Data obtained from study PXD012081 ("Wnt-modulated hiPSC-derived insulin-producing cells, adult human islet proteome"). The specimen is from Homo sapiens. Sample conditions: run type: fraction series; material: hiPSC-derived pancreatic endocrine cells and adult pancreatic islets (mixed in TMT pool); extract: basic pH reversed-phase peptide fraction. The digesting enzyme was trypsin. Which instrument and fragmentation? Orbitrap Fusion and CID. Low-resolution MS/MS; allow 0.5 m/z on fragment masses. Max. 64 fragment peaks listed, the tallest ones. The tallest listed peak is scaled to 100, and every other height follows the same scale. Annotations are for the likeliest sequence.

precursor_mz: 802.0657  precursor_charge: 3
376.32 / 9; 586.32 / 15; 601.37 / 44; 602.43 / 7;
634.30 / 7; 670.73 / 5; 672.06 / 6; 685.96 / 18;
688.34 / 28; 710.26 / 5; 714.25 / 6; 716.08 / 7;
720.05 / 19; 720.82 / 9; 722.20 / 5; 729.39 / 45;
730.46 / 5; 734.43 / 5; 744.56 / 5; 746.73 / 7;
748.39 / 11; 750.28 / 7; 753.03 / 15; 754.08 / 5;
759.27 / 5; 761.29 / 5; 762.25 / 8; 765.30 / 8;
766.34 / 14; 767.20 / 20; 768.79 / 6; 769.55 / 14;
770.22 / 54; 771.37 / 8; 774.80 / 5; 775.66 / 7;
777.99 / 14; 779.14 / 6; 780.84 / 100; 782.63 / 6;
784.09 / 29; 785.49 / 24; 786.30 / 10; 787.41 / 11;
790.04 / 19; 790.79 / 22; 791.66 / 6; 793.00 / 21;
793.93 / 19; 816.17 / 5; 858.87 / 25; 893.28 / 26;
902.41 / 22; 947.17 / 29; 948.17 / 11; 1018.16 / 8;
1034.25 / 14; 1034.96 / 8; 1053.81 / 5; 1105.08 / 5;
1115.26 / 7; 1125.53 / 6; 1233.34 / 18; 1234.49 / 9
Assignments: y3 601.37 | y4 688.34 | y5 816.17 | y7 1034.25 | y8^2 586.32 | b4 634.30 | b8 1018.16 | b10 1233.34 | b14^2 858.87 | b15^2 902.41 | b15-H2O^2 893.28 | b11^2 or y17-H2O^3 685.96 | b12-H2O^2 or y11-H2O^2 720.05 | y11^2 or b12^2 729.39 | b7 or y6 947.17 | y3 13C 602.43 | b10 13C 1234.49
Best match: (tmt)-TESSPSEASQHSMQSPQK(tmt) - almost certain, 99%
Chemical formula: C93[13C]8H164N26[15N]2O37S
Matched intensity: 36%
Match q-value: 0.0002
From protein: Sex comb on midleg-like protein 2 (SCML2, Q9UQR0)
Neutral mass: 2403.175 Da
Order taken from the database: T1-S4, P5-A8, S9-Q10, S12-M13, P16-K18